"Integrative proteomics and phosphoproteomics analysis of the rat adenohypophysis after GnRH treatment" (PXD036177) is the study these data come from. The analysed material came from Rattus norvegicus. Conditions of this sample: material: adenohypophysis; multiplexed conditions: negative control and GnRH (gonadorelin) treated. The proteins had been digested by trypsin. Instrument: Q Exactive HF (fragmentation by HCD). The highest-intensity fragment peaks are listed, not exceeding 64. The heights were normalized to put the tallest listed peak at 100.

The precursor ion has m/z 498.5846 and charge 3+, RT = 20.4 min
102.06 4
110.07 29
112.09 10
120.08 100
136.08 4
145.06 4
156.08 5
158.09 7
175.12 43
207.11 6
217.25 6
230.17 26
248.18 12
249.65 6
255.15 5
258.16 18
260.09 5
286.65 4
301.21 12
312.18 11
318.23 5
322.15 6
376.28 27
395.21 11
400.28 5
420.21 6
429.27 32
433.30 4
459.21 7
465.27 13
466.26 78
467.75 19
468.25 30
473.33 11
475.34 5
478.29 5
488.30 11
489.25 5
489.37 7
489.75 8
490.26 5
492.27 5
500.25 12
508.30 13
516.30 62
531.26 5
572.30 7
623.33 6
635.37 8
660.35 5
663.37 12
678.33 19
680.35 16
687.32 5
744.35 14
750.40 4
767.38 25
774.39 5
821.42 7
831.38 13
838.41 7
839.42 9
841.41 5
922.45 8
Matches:
* [+229.1629]-AQSFSGDLM[+15.9949]HR (confidence 0.99)
Calculated monoisotopic mass: 1492.7296 Da
Precursor error: +1.6 ppm
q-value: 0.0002
Protein: Transmembrane protein 87A (Predicted) (Tmem87a, A6HPI7)
Species: Rattus norvegicus
Precursor neutral mass: 1492.732 Da
Residues the ladder does not order: none
Interpreted peaks:
102.06 4 ?
110.07 29 H immonium
112.09 10 R-NH3 immonium
120.08 100 F immonium
136.08 4 ?
145.06 4 int(SG)
156.08 5 ?
158.09 7 y1-NH3
175.12 43 y1
207.11 6 ?
217.25 6 ?
230.17 26 whole tag
248.18 12 ?
249.65 6 ?
255.15 5 ?
258.16 18 ?
260.09 5 int(SGD)
286.65 4 y4^2
301.21 12 b1
312.18 11 y2
318.23 5 ?
322.15 6 ?
376.28 27 ?
395.21 11 y3-CH4SO
400.28 5 ?
420.21 6 ?
429.27 32 b2
433.30 4 ?
459.21 7 y3
465.27 13 ?
466.26 78 ?
467.75 19 ?
468.25 30 ?
473.33 11 ?
475.34 5 ?
478.29 5 ?
488.30 11 a3
489.25 5 ?
489.37 7 ?
489.75 8 ?
490.26 5 ?
492.27 5 ?
500.25 12 ?
508.30 13 y4-CH4SO
516.30 62 b3
531.26 5 ?
572.30 7 y4
623.33 6 y5-CH4SO
635.37 8 a4
660.35 5 ?
663.37 12 b4
678.33 19 ?
680.35 16 y6-CH4SO
687.32 5 y5
744.35 14 y6
750.40 4 b5
767.38 25 y7-CH4SO
774.39 5 ?
821.42 7 ?
831.38 13 y7
838.41 7 ?
839.42 9 ?
841.41 5 ?
922.45 8 b7